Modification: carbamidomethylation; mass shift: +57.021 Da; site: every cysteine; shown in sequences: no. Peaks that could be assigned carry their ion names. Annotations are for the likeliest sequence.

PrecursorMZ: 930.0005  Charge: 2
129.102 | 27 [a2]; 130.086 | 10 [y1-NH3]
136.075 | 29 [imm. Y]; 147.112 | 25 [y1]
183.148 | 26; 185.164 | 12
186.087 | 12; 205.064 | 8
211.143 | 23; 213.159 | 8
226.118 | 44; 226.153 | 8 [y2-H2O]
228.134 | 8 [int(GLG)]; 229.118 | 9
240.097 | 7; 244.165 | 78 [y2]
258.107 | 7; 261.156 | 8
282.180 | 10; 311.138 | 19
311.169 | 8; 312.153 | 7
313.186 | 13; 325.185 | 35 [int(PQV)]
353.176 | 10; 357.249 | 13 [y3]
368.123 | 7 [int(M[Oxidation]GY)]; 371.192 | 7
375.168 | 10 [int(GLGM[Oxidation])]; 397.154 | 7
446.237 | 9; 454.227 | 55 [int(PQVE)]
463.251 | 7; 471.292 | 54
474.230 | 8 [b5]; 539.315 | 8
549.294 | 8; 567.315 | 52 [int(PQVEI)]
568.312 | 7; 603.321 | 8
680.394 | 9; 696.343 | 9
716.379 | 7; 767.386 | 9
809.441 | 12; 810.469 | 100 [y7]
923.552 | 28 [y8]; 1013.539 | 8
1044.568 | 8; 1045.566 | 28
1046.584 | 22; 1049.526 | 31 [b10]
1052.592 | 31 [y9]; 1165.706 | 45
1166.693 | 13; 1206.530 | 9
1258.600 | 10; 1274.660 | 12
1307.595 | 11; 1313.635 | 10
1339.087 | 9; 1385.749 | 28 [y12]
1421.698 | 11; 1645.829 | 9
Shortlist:
1. VGLGM[Oxidation]GYLELPQVEIPK [99%]

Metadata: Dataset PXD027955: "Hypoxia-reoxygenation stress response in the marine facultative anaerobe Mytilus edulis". Species sampled: Mytilus edulis. The sample: material: digestive gland mitochondria; extract: phosphoprotein enrichment; treatment: hypoxia-reoxygenation (10 min anoxia, 15 min reoxygenation). The protease here was trypsin. The instrument in this experiment was Q Exactive.